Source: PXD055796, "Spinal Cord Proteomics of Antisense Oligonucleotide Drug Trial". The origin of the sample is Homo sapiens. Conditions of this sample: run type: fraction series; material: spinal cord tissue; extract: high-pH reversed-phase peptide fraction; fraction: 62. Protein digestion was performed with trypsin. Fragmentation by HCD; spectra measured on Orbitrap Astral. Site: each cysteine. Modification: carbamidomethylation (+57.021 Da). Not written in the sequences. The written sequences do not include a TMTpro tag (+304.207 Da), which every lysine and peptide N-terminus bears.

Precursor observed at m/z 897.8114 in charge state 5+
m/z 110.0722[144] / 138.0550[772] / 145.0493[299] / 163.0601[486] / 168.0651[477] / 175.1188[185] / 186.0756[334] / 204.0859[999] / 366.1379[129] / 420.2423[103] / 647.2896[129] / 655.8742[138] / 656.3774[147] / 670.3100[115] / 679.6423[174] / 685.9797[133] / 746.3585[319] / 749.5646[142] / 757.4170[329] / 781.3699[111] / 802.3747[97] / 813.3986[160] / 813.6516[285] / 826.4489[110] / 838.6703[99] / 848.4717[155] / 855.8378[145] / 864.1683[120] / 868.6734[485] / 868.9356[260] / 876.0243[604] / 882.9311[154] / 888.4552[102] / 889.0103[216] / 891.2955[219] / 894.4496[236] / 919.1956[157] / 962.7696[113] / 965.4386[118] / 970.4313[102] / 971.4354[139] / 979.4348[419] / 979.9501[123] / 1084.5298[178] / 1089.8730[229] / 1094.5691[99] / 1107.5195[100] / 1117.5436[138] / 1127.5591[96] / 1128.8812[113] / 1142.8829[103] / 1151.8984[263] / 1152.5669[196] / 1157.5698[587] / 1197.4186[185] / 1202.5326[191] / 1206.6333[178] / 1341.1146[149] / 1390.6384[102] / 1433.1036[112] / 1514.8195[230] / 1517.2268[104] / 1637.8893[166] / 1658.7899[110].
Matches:
1) DEGTYTCALHHSGHSPPISSQN[Glycan:HexNAc2Hex5]VTVLR as its M+1 isotope: strong
Modified residues: an N-glycan of composition HexNAc2Hex5 on N22; Theoretical neutral mass: 4483.0292 Da; Explained intensity: 39%; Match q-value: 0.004; Protein match: Thy-1 membrane glycoprotein (THY1, P04216); Position in protein: 98-124; Stretches of unproven order: E2-A8, L9-S15, P16-N22, T24-L26
Assigned peaks:
m/z 110.0722: imm H
m/z 138.0550: oxonium HexNAc fragment
m/z 168.0651: oxonium HexNAc-2H2O
m/z 175.1188: y1
m/z 186.0756: oxonium HexNAc-H2O
m/z 204.0859: oxonium HexNAc
m/z 366.1379: oxonium HexHexNAc
m/z 420.2423: b1
m/z 655.8742: y12++
m/z 656.3774: y12++ 13C
m/z 919.1956: Y2++++
m/z 970.4313: b15-H2O++
m/z 979.4348: b15++
m/z 1089.8730: Y0+++
m/z 1157.5698: Y1+++
m/z 1202.5326: b8
m/z 1341.1146: b22++
m/z 1390.6384: b23++